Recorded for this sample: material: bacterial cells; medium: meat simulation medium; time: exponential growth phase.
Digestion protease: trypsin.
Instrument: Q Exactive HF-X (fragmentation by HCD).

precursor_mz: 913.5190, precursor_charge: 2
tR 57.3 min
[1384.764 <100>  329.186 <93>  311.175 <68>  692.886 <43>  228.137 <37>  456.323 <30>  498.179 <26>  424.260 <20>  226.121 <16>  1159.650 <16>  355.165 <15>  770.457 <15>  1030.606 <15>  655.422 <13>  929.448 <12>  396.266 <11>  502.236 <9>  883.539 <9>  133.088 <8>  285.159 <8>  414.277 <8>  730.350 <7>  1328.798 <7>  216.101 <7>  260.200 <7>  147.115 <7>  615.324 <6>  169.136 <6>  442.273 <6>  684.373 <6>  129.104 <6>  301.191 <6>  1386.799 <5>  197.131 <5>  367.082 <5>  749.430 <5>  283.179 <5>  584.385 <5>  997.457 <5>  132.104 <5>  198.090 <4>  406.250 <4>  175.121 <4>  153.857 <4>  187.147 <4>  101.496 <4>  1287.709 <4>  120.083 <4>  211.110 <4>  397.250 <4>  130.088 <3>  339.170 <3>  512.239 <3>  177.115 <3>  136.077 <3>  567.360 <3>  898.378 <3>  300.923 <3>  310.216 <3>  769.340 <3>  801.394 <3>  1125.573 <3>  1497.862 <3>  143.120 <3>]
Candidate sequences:
1) INTLPQEFIDAQPVLK (very strong)
PTMs: none
Monoisotopic mass: 1824.9985 Da
Precursor mass error: +13.6 ppm
Intensity explained: 80%
Precursor neutral mass: 1825.023 Da
Residues whose order the peaks leave open: I1-N2, P13-V14
Annotation: 147.115 [y1+]; 260.200 [y2+]; 456.323 [y4+]; 584.385 [y5+]; 655.422 [y6+]; 770.457 [y7+]; 883.539 [y8+]; 1030.606 [y9+]; 1159.650 [y10+]; 1287.709 [y11+]; 1384.764 [y12+]; 692.886 [y12++]; 1497.862 [y13+]; 749.430 [y13++]; 228.137 [b2+]; 329.186 [b3+]; 442.273 [b4+]; 129.104 [y1-H2O+]; 130.088 [y1-NH3+]; 567.360 [y5-NH3+]; 684.373 [y12-NH3++]; 211.110 [b2-NH3+]; 311.175 [b3-H2O+]; 424.260 [b4-H2O+]; 301.191 [a3+]; 414.277 [a4+]; 169.136 [internal-PV-CO]; 197.131 [internal-PV]; 198.090 [internal-NT-H2O]; 216.101 [internal-NT]; 226.121 [internal-PQ]; 310.216 [internal-PVL]; 355.165 [internal-PQE]; 502.236 [internal-PQEF]; 615.324 [internal-PQEFI]; 730.350 [internal-PQEFID]; 120.083 [F immonium]